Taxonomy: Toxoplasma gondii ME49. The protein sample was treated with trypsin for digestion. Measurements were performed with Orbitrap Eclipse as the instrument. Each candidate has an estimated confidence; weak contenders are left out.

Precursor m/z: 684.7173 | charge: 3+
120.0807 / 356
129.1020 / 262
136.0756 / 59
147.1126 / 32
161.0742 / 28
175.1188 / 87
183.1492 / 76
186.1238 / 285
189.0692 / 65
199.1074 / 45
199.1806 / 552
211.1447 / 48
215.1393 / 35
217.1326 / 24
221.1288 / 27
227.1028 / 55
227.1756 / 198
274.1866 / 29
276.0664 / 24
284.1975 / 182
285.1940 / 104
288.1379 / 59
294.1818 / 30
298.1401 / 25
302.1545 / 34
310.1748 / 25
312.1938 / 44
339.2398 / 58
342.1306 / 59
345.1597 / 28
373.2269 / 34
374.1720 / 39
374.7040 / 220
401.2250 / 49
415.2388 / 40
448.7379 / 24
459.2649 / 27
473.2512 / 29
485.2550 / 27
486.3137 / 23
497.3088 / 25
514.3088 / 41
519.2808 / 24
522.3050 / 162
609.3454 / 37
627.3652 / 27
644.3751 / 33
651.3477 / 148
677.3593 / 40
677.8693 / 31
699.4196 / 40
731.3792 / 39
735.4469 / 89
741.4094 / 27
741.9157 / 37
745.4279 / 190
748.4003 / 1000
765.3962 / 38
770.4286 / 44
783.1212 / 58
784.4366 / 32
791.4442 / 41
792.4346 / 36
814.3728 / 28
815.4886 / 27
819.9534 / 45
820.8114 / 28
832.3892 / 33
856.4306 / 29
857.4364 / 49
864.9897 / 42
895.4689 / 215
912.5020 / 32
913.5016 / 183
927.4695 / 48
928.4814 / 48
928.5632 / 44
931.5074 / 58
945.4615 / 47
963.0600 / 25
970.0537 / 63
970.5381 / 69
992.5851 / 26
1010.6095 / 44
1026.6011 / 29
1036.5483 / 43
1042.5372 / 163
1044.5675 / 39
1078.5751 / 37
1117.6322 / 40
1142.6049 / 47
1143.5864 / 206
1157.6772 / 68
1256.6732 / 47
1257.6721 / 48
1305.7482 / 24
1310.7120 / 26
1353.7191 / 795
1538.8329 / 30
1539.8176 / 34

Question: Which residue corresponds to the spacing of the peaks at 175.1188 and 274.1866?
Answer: The gap is 99.0678, which matches valine (V), residue mass 99.0684.

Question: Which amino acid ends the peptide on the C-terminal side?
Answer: Arginine, R.

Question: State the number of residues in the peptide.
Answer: 18 residues long.

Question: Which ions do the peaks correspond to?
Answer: y1 +R at 175.1188, y2 +V at 274.1866, y4 +FT at 522.3050, y5 +E at 651.3477, y6 +P at 748.4003, y6^2 at 374.7040, y7 +F at 895.4689, y8 +F at 1042.5372, y9 +T at 1143.5864, y10 +I at 1256.6732, y11 +P at 1353.7191, y11^2 at 677.3593, y12^2 +K at 741.4094, y13 +G at 1538.8329, b2 +LL at 227.1756, b3 +G at 284.1975, b4 +M at 415.2388, b5 +V at 514.3088, b7 +GK at 699.4196, b10 +PIT at 1010.6095, b11 +F at 1157.6772, y6-NH3 at 731.3792, a2 at 199.1806, a5 at 486.3137, int GM-CO at 161.0742, int PI-CO at 183.1492, int GK at 186.1238, int GM at 189.0692, int PE-CO at 199.1074, int PI at 211.1447, int IT at 215.1393, int PE at 227.1028, int VGK at 285.1940, int GMV at 288.1379, int PIT-H2O at 294.1818, int LGM at 302.1545, int PIT at 312.1938, int KPI at 339.2398, int GMVG at 345.1597, int FPE at 374.1720, int LGMV at 401.2250, immonium F at 120.0807, y12^2 iso1 at 741.9157, y10 iso1 at 1257.6721

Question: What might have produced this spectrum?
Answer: LLGMVGKPITFFPEFTVR
Match confidence: 99%

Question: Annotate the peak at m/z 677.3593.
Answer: m/z 677.3593 corresponds to y11^2, i.e. the last 11 residues (PITFFPEFTVR), charge 2+.

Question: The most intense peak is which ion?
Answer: The signal at m/z 748.4003 corresponds to y6, namely the last 6 residues (PEFTVR), charge 1+.